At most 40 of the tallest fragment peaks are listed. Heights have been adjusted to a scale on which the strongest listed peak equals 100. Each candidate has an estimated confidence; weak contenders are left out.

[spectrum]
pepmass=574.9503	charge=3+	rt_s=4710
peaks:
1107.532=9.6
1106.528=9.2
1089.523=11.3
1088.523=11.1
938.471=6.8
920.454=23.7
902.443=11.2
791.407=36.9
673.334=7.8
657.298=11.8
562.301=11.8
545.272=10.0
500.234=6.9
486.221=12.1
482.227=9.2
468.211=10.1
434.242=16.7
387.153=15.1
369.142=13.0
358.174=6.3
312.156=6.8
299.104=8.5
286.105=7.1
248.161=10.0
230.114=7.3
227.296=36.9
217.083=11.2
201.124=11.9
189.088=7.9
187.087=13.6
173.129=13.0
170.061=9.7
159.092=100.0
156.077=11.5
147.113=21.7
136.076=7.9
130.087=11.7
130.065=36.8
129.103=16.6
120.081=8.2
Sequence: ISESTVWETQQWTK, 0.99
Formula: C77H115N19O26
Precursor mass error: +1.7 ppm
Backbone bonds with an ion: 8 of 13
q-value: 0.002
Residues the ladder does not order: I1-S2, E3-V6, T9-Q10
What each peak is:
y1-H2O	129.103
y1-NH3	130.087
y1	147.113
imm. W	159.092
a2	173.129
internal ST	189.088
b2	201.124
internal SE	217.083
internal TQ	230.114
y2	248.161
b3-H2O	312.156
internal TQQ	358.174
y3	434.242
b5-H2O	500.234
y4-NH3	545.272
y4	562.301
y5-NH3	673.334
y6	791.407
y7-H2O	902.443
y7	920.454
y8-H2O	1088.523
y8-H2O M+1	1089.523
y8	1106.528
y8 M+1	1107.532

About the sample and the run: Sample organism: Arabidopsis thaliana. Cleavage enzyme: trypsin. The instrument was Orbitrap Exploris 480, and the fragmentation method was HCD.